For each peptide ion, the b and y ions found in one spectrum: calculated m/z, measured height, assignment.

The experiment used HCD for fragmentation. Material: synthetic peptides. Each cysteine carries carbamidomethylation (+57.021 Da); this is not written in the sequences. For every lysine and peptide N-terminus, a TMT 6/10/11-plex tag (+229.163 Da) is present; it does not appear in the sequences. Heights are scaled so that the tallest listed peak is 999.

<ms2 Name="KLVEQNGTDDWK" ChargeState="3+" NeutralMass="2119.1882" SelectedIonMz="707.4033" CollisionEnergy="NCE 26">
<x>1321.62 1192.58 1064.52 1056.68 950.48 928.62 893.46 872.97 799.58 792.41 779.93 722.41 677.38 664.90 614.38 596.79 587.43 585.87 562.36 528.84 464.82 400.29 376.28 350.76 294.22</x>
<h>90 60 120 40 190 60 90 100 60 180 999 400 240 240 240 30 30 380 609 280 320 220 180 100 50</h>
<annotation>"y9+" "y8+" "y7+" "b5+" "y6+" "b4+" "y5+" "b11++" "b3+" "y4+" "b10++" "b9++" "y3+" "b8++" "b7++" "y8++" "b1+" "b6++" "y2+" "b5++" "b4++" "b3++" "y1+" "b2++" "b1++"</annotation>
</ms2>

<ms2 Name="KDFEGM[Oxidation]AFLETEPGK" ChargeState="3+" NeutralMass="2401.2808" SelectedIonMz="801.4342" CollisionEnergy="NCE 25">
<x>1700.84 1642.86 1513.81 1424.73 1400.73 1253.66 1220.67 1182.62 1149.64 1002.57 985.50 978.57 936.98 889.48 872.46 821.93 760.44 757.41 702.46 700.87 659.39 627.33 591.82 530.35 518.30 489.79 433.30 425.27 376.28 351.73 265.68</x>
<h>10 10 10 10 20 30 20 20 40 140 20 20 729 260 180 420 280 320 10 310 160 150 60 999 10 60 40 10 30 110 100</h>
<annotation>"y13+" "b10+" "b9+" "y11+" "b8+" "b7+" "y9+" "b6+" "y8+" "y7+" "b13++" "b4+" "b12++" "y6+" "b11++" "b10++" "y5+" "b9++" "b2+" "b8++" "y4+" "b7++" "b6++" "y3+" "b5++" "b4++" "y2+" "b3++" "y1+" "b2++" "y3++"</annotation>
</ms2>

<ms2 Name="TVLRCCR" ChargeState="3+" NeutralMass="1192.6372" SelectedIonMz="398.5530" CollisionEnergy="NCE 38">
<x>543.37 495.18 432.22 430.29 382.69 350.24 335.15 331.22 326.14 175.12</x>
<h>170 609 190 999 80 310 230 779 50 729</h>
<annotation>"b3+" "y3+" "y6++" "b2+" "y5++" "b4++" "y2+" "b1+" "y4++" "y1+"</annotation>
</ms2>

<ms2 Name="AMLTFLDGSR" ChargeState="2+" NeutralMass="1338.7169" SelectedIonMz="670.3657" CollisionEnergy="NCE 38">
<x>1165.61 1078.58 1039.52 1021.56 908.48 906.53 795.40 793.45 694.35 646.38 547.28 545.33 434.20 432.25 319.17 301.21 262.15 175.12</x>
<h>20 10 50 130 30 30 40 100 20 170 20 130 30 190 999 220 20 200</h>
<annotation>"b9+" "b8+" "y9+" "b7+" "y8+" "b6+" "y7+" "b5+" "y6+" "b4+" "y5+" "b3+" "y4+" "b2+" "y3+" "b1+" "y2+" "y1+"</annotation>
</ms2>

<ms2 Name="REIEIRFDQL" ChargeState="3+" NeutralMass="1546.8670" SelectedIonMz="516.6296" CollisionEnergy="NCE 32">
<x>1033.57 791.44 708.89 644.86 517.29 513.82 379.22 258.16 193.64 132.10</x>
<h>10 20 30 90 999 10 40 40 20 30</h>
<annotation>"y8+" "y6+" "b9++" "b8++" "y8++" "b6++" "b4++" "b2++" "b1++" "y1+"</annotation>
</ms2>

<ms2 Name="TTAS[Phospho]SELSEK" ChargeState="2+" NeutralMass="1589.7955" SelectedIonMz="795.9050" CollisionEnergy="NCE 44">
<x>921.51 705.43 592.35 505.32 503.30 432.27 376.28 331.22</x>
<h>80 200 470 300 230 609 999 749</h>
<annotation>"y6+" "y4+" "y3+" "y2+" "b3+" "b2+" "y1+" "b1+"</annotation>
</ms2>

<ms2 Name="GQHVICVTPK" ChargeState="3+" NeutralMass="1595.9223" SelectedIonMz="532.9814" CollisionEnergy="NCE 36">
<x>946.56 924.49 833.48 764.46 673.44 651.38 574.38 552.31 512.28 473.33 462.75 417.24 415.25 382.73 376.28 326.19 287.69 287.19 276.66 237.17</x>
<h>80 20 230 100 140 220 300 769 20 999 180 250 220 220 280 589 20 20 719 100</h>
<annotation>"y6+" "b6+" "y5+" "b5+" "y4+" "b4+" "y3+" "b3+" "b7++" "y2+" "b6++" "y5++" "b2+" "b5++" "y1+" "b4++" "y3++" "b1+" "b3++" "y2++"</annotation>
</ms2>

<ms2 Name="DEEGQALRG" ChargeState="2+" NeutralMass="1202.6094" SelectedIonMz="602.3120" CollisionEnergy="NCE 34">
<x>972.48 859.43 788.36 730.38 660.30 603.28 601.34 564.80 544.32 474.24 416.26 345.20 232.14</x>
<h>170 999 529 270 220 589 679 909 80 420 120 769 180</h>
<annotation>"b7+" "y8+" "b5+" "y7+" "b4+" "b3+" "y6+" "b8++" "y5+" "b2+" "y4+" "b1+" "y2+"</annotation>
</ms2>

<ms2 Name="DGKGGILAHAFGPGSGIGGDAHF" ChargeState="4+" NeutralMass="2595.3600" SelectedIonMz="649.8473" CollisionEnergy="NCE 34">
<x>1218.55 1170.72 1071.49 1014.46 917.41 860.39 791.96 773.36 765.41 763.45 741.74 689.91 665.38 654.40 627.68 608.68 603.25 585.87 579.67 550.35 546.23 536.25 528.31 509.30 507.74 493.81 460.28 437.26 436.60 374.18 345.20 303.15</x>
<h>20 20 40 40 30 20 40 30 10 40 60 80 20 140 60 20 80 999 30 300 20 20 100 40 50 150 230 80 380 60 30 120</h>
<annotation>"y13+" "b8+" "y12+" "y11+" "y10+" "y9+" "b12++" "y8+" "b21+++" "b11++" "b20+++" "b10++" "b17+++" "b9++" "b16+++" "b15+++" "y6+" "b8++" "b14+++" "b7++" "y5+" "y12++" "b12+++" "b11+++" "y11++" "b6++" "b10+++" "b5++" "b9+++" "y3+" "b1+" "y2+"</annotation>
</ms2>

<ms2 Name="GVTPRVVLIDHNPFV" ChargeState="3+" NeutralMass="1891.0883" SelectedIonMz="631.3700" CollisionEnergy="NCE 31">
<x>1279.79 765.95 708.93 640.40 582.89 526.34 487.31 476.25 370.73 362.21 265.15</x>
<h>23 999 500 750 57 23 23 57 23 465 102</h>
<annotation>"b10+" "b12++" "b11++" "b10++" "b9++" "b8++" "b3+" "y4+" "b5++" "y3+" "y2+"</annotation>
</ms2>

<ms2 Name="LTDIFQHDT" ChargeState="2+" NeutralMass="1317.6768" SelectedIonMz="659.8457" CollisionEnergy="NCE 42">
<x>947.54 819.48 672.41 559.33 444.30 372.15 343.25</x>
<h>80 210 450 999 40 70 80</h>
<annotation>"b6+" "b5+" "b4+" "b3+" "b2+" "y3+" "b1+"</annotation>
</ms2>